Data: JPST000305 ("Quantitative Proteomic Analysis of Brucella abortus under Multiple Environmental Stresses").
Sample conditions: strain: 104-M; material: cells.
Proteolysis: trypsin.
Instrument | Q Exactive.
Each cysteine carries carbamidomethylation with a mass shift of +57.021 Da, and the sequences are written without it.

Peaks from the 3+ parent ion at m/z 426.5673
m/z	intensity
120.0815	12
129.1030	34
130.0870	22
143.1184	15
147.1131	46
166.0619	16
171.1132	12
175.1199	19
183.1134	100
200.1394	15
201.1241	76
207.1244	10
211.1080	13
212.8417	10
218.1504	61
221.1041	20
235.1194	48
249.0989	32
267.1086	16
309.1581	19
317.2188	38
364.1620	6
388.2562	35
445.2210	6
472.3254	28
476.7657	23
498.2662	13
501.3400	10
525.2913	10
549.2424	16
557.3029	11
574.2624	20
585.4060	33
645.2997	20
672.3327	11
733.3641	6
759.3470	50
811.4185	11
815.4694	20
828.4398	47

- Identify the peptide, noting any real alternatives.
  * EVPHEANLAVAK - 99%

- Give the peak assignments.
  y1 147.1131, y2 218.1504, y3 317.2188, y4 388.2562, y5 501.3400, y8 815.4694, y9++ 476.7657, y10++ 525.2913, y1-H2O 129.1030, y1-NH3 130.0870, y2-H2O 200.1394, b2-H2O 211.1080, b4-H2O 445.2210, b5-H2O 574.2624, b6-H2O 645.2997, b7-H2O 759.3470, a2 201.1241, int(AV-CO) 143.1184, int(AV) 171.1132, int(PH-CO) 207.1244, int(PH) 235.1194, int(HE-H2O) 249.0989, int(HE) 267.1086, int(PHE) 364.1620, int(PHEAN) 549.2424